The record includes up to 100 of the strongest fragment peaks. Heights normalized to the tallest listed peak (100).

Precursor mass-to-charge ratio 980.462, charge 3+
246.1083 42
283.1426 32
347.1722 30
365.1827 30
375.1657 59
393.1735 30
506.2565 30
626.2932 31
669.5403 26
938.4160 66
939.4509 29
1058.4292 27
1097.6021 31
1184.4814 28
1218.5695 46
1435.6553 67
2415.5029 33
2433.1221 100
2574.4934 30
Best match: TGSFISSTFYGDKLPDWVTEFNNE(+57.02)K
Probability correct: 20%
Competing matches: TGSFISSTFYGDKLPDWVTE(+57.02)FNNEK, 15%
The doubt is over which residue is modified.
Assignments for the leading candidate: y11 1435.6553; y7 938.4160; b4-H2O 375.1657; b3 246.1083; b5 506.2565; a4 365.1827; b4 393.1735

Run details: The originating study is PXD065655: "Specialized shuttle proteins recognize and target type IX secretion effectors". The origin of the sample is Flavobacterium johnsoniae. The sample: strain: CJ1827 (streptomycin-resistant derivative of ATCC 17061); material: cell lysate; medium: Casitone Yeast Extract (CYE); extract: anti-GFP co-immunoprecipitation after DSSO cross-linking. Proteolytic enzyme: trypsin. Acquisition instrument: Q Exactive Plus. Fragment peaks have been charge-reduced to 1+ wherever their charge could be determined.